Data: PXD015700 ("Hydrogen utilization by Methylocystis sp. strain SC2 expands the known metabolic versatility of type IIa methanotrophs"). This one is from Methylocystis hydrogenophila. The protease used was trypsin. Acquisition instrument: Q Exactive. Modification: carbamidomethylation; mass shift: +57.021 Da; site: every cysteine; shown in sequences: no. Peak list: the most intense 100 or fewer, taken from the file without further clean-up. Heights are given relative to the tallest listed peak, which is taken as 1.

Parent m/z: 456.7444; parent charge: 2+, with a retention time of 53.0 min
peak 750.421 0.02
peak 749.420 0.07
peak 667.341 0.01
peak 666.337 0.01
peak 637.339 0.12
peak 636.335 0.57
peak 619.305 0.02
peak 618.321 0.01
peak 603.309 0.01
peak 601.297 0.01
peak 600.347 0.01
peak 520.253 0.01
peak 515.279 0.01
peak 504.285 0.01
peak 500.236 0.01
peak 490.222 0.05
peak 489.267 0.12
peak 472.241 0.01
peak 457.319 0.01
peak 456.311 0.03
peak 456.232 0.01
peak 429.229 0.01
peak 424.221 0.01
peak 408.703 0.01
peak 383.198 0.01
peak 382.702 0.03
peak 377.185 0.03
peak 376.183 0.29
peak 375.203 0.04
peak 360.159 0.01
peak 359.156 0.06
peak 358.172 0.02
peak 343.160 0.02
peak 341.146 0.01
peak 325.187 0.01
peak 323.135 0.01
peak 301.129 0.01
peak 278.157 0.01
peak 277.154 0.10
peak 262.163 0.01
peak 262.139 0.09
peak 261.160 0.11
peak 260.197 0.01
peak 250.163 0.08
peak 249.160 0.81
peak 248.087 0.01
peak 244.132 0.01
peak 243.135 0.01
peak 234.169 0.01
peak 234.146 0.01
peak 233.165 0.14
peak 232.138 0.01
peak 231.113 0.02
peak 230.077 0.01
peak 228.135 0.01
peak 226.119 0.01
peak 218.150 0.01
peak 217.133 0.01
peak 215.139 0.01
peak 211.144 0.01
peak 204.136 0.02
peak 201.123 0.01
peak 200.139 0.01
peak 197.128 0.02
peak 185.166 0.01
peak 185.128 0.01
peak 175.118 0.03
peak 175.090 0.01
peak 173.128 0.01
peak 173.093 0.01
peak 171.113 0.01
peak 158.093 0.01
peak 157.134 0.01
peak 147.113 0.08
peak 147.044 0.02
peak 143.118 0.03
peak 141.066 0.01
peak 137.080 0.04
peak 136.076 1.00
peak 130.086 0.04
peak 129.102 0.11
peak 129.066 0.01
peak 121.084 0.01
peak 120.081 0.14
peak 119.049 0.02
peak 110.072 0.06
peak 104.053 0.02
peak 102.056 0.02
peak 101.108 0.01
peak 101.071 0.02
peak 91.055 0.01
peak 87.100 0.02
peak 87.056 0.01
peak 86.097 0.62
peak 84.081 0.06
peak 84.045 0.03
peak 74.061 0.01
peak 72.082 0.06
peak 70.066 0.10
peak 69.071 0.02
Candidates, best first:
1. YIFINDK - 0.99
Chemical formula: C44H65N9O12
Error: -1.1 ppm
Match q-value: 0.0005
Source protein: Nitrous-oxide reductase (nosZ, A0A9W6GZE9)
Position in protein: 153-159
Observed mass: 911.474 Da
Residues the ladder does not order: none
What each peak is: 136.076 Imm-Y, 249.160 a2, 86.097 Imm-L/I, 636.335 y5, 376.183 y3, 120.081 Imm-F, 233.165 internal-IF-CO, 637.339 y5 isotope, 489.267 y4, 129.102 y1-H2O, 261.160 internal-IF, 277.154 b2, 262.139 y2, 147.113 y1, 250.163 a2 isotope, 749.420 y6, 359.156 y3-NH3, 84.081 Imm-K-NH3, 137.080 Imm-Y isotope, 375.203 internal-FIN, 130.086 y1-NH3, 377.185 y3 isotope, 87.100 Imm-L/I isotope, 750.421 y6 isotope, 358.172 y3-H2O, 619.305 y5-NH3, 343.160 internal-IND, 244.132 y2-H2O, 230.077 internal-ND, 472.241 y4-NH3, 228.135 internal-IN, 234.169 internal-IF-CO isotope, 262.163 internal-IF isotope, 278.157 b2 isotope, 121.084 Imm-F isotope, 101.108 Imm-K, 618.321 y5-H2O, 424.221 b3, 87.056 Imm-N, 200.139 internal-IN-CO, 360.159 y3-NH3 isotope